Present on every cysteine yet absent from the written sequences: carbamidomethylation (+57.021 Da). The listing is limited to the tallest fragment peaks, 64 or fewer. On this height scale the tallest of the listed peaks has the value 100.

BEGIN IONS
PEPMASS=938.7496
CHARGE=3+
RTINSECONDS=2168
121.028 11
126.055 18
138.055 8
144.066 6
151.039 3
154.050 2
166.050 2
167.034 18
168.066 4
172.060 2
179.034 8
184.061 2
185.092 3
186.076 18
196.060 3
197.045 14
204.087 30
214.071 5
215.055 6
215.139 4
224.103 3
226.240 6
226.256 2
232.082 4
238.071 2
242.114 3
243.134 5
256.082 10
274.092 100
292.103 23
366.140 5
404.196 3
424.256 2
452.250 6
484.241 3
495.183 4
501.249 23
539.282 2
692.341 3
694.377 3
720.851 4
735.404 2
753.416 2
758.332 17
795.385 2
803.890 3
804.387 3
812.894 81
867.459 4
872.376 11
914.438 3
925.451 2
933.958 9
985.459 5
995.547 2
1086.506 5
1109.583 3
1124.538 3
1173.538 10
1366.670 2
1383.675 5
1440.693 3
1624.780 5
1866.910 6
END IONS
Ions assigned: 404.196 y_3, 501.249 y_4, 758.332 y_6, 872.376 y_7, 985.459 y_8, 1086.506 y_9, 1173.538 y_10, 1383.675 y_12, 692.341 y_12^2, 1440.693 y_13, 720.851 y_13^2, 1624.780 y_15, 812.894 y_15^2, 243.134 b_2, 484.241 b_5, 694.377 b_7, 995.547 b_10, 1109.583 b_11, 1366.670 b_13, 803.890 y_15-H2O^2, 804.387 y_15-NH3^2, 215.139 a_2, 138.055 HexNAc fragment oxonium, 144.066 HexNAc fragment oxonium, 168.066 HexNAc-2H2O oxonium, 186.076 HexNAc-H2O oxonium, 204.087 HexNAc oxonium, 274.092 NeuAc-H2O oxonium, 292.103 NeuAc oxonium, 366.140 HexHexNAc oxonium, 933.958 Y0^2, 1866.910 Y0, 185.092 internal PS, 224.103 internal PSG-H2O, 242.114 internal PSG, 452.250 internal PSGPI, 539.282 internal PSGPIS
Hits:
1. LEPSGPISTINPCPPCK, carrying O-linked sugar of composition HexNAc1Hex1NeuAc2 (+947.323 Da) at an undetermined site | highly likely

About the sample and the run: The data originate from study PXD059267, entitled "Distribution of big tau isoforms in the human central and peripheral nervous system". Sample source (organism): Homo sapiens. Conditions of this sample: material: spinal cord. Proteins were digested with trypsin. Instrument: Orbitrap Exploris 480, HCD.